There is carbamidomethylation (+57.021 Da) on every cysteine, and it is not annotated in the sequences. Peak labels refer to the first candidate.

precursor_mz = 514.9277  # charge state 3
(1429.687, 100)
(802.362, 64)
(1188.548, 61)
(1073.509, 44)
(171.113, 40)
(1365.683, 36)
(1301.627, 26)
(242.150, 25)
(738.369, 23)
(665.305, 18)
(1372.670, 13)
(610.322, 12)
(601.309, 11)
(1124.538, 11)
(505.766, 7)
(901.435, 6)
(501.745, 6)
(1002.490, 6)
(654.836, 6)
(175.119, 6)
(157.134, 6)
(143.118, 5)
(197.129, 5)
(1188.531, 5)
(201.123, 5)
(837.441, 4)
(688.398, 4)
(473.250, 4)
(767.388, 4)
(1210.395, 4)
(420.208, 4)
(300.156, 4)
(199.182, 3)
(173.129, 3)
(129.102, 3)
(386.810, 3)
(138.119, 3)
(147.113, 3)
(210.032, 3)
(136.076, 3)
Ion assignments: 175.12 is y1 +R; 665.31 is y6; 802.36 is y7 +H; 901.44 is y8 +V; 1002.49 is y9 +T; 501.75 is y9(2+); 1073.51 is y10 +A; 1188.55 is y11 +D; 1301.63 is y12 +L; 1372.67 is y13 +A; 1429.69 is y14 +G; 171.11 is b2 +LG; 242.15 is b3 +A; 473.25 is y5-64; 601.31 is y6-64; 738.37 is y7-64; 1365.68 is y14-64; 143.12 is a2; 173.13 is int(TV-28); 201.12 is int(TV); 300.16 is int(ALD)
Candidate peptides:
1. LGALDATVHQSM(+15.99)AGR - high
Modifications: oxidation on M12
Chemical formula: C63H107N21O22S
Theoretical neutral mass: 1541.7620 Da
Cleavages seen: 10 of 14
Organism: Trichoplusia ni
Precursor neutral mass: 1541.761 Da
Order taken from the database: Q10-G14

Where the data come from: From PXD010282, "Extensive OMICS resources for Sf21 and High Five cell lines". Organisms in this study: Spodoptera frugiperda and Trichoplusia ni. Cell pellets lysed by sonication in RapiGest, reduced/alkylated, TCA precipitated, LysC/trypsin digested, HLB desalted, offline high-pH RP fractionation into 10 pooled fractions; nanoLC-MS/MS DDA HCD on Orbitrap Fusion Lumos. Proteins were cut into peptides with trypsin. The peak lists were processed by MaxQuant, which moves fragments of known charge to their 1+ m/z.